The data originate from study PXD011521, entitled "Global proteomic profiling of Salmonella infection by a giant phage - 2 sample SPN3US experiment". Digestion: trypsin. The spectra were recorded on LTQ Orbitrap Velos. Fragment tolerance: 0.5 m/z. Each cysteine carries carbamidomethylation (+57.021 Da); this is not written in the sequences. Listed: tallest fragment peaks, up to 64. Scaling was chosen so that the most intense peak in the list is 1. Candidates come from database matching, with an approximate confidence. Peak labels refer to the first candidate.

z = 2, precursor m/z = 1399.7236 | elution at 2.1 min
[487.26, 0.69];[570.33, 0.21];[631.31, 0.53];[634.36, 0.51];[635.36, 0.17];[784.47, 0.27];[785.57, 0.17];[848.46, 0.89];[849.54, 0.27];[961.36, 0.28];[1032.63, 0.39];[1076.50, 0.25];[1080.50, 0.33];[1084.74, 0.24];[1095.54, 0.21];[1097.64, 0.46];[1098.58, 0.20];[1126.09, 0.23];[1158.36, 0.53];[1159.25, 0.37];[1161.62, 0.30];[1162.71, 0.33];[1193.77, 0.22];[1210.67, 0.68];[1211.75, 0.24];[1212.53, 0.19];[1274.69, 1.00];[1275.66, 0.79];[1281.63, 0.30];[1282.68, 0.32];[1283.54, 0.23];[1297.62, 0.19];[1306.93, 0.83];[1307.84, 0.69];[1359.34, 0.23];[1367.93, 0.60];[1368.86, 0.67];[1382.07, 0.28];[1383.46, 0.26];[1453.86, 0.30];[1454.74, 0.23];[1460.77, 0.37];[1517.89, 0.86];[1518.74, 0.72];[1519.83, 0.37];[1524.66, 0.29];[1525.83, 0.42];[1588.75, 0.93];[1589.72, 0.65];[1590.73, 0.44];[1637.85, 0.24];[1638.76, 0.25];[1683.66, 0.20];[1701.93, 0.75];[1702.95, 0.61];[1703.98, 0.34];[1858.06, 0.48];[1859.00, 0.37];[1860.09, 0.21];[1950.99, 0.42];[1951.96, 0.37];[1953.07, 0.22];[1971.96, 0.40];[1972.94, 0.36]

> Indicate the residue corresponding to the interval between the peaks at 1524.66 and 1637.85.
Spacing 113.19 -> leucine or isoleucine (L/I), residue mass 113.08.

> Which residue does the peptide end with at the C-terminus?
K = lysine.

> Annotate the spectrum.
487.26 is y5 | 631.31 is b6 | 634.36 is y6 | 635.36 is y6 isotope | 848.46 is y8 | 849.54 is y8 isotope | 961.36 is y9 | 1032.63 is y10 | 1080.50 is b11-NH3 | 1084.74 is y21^2+ | 1097.64 is b11 | 1098.58 is b11 isotope | 1158.36 is y22^2+ | 1161.62 is y11 | 1210.67 is b12 | 1211.75 is b12 isotope | 1274.69 is y12 | 1275.66 is y12 isotope | 1281.63 is b13 | 1306.93 is y25^2+ | 1460.77 is y13 | 1517.89 is y14 | 1518.74 is y14 isotope | 1524.66 is b15 | 1588.75 is y15 | 1589.72 is y15 isotope | 1637.85 is b16 | 1638.76 is b16 isotope | 1701.93 is y16 | 1702.95 is y16 isotope | 1858.06 is y18 | 1859.00 is y18 isotope | 1950.99 is b19 | 1951.96 is b19 isotope | 1971.96 is y19 | 1972.94 is y19 isotope

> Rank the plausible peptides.
GEPAEFPVNGVIAGWIEALTLM[Oxidation]PVGSK
Confidence in the match: 99%
Close rivals: n/a

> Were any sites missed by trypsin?
No, none.

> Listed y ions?
y5, y6, y8, y9, y10, y11, y12, y13, y14, y15, y16, y18, y19, y21, y22 and y25.